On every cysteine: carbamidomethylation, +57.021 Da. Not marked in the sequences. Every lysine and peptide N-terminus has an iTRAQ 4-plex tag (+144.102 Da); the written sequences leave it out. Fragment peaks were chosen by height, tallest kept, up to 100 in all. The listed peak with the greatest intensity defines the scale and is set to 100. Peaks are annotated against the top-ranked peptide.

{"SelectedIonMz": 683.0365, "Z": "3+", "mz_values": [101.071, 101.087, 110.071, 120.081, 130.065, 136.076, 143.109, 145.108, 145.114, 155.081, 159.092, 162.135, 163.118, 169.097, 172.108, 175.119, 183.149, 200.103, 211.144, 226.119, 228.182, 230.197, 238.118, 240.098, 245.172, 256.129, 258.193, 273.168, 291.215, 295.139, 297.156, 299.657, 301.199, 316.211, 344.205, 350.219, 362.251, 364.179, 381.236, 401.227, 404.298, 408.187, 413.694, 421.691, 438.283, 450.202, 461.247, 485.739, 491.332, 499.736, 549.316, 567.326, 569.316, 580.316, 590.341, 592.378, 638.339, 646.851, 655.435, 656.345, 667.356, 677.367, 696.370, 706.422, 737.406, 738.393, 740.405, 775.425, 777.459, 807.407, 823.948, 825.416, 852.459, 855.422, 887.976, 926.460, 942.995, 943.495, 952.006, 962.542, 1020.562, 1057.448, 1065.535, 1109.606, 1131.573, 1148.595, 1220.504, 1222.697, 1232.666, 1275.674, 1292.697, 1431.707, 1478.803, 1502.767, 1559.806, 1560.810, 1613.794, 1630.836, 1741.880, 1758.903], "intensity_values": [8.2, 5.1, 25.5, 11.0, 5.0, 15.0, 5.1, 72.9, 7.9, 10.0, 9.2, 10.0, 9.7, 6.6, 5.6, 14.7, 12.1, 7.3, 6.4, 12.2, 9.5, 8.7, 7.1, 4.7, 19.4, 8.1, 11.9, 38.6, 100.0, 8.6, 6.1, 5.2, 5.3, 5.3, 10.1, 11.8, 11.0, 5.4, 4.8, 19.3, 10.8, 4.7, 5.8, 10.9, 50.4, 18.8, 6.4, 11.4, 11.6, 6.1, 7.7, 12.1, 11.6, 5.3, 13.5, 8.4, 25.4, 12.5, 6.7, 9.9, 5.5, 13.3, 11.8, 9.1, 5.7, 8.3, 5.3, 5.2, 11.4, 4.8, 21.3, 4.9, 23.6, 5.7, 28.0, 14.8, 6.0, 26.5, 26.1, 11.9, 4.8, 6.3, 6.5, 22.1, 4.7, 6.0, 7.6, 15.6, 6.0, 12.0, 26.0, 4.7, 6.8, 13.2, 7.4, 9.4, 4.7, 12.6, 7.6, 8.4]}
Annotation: 101.071 Q immonium; 120.081 F immonium; 145.108 cleaved tag; 155.081 int(GP); 169.097 int(PA); 183.149 int(PL-CO); 211.144 int(PL); 226.119 int(AGP); 238.118 int(PAS-H2O); 245.172 a1; 256.129 int(PAS); 273.168 b1; 291.215 y1; 297.156 int(AGPA); 316.211 a2; 344.205 b2; 401.227 b3; 438.283 y2; 549.316 y3-H2O; 567.326 y3; 569.316 b5; 638.339 b6-H2O; 646.851 y9²⁺; 656.345 b6; 677.367 parent-NH3³⁺; 696.370 y4; 737.406 b7-H2O; 738.393 b7-NH3; 775.425 y12²⁺; 807.407 y5-H2O; 823.948 y13²⁺; 825.416 y5; 887.976 y15²⁺; 926.460 y6; 1065.535 y7-NH3; 1222.697 b11; 1275.674 y9-NH3; 1292.697 y9; 1478.803 y11
Proposed sequence: QAGPASVPLRTEEEFK
Reliability: almost certain, 99%
Chemical formula: C85[13C]6H147N23[15N]2O28; Calculated mass: 2046.0989 Da; Mass error: -5.5 ppm; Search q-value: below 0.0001; Protein match: Protein disulfide-isomerase A3 (Pdia3, P27773); Residues: 131-146; Protein's organism: Mus musculus; Precursor neutral mass: 2046.088 Da; Residues whose order the peaks leave open: P8-R10

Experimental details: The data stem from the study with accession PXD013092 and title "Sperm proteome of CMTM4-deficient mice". Biological source: Mus musculus. The sample: material: sperm; itraq mix: Cmtm4 knockout and wild type. Proteins were cut into peptides with trypsin. Source instrument: Q Exactive.